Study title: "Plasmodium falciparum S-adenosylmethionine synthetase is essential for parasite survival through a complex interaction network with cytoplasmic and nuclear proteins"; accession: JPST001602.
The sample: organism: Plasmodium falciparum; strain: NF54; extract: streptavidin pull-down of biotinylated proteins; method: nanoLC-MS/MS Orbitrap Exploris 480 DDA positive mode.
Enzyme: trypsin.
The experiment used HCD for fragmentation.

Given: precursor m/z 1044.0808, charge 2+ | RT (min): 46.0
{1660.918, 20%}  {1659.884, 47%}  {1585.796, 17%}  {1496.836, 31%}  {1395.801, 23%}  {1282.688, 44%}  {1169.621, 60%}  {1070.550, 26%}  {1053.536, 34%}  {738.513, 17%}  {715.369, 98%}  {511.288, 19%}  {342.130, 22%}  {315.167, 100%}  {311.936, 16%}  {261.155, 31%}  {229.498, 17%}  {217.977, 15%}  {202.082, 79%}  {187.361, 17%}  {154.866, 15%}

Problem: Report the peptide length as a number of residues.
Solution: 18 amino acid residues.

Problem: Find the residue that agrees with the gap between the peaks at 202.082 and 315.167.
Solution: Gap of 113.085 observed, consistent with residue mass 113.084 for leucine or isoleucine (L/I).

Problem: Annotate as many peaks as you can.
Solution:
- y2, 261.155
- y6, 715.369
- y9, 1070.550
- y10, 1169.621
- y11, 1282.688
- y12, 1395.801
- y13, 1496.836
- y14, 1659.884
- b2, 202.082
- b3, 315.167
- y9-17, 1053.536
- internal PDE, 342.130

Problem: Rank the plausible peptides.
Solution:
- SNLIYTLLVQNLPDEINK - 99%

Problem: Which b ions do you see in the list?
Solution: b2 and b3.

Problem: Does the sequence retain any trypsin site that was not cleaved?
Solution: There are none.

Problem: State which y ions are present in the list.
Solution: y2, y6, y9, y10, y11, y12, y13 and y14.

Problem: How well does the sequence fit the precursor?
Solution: Theory gives m/z 1044.0728; the error is then +7.7 ppm.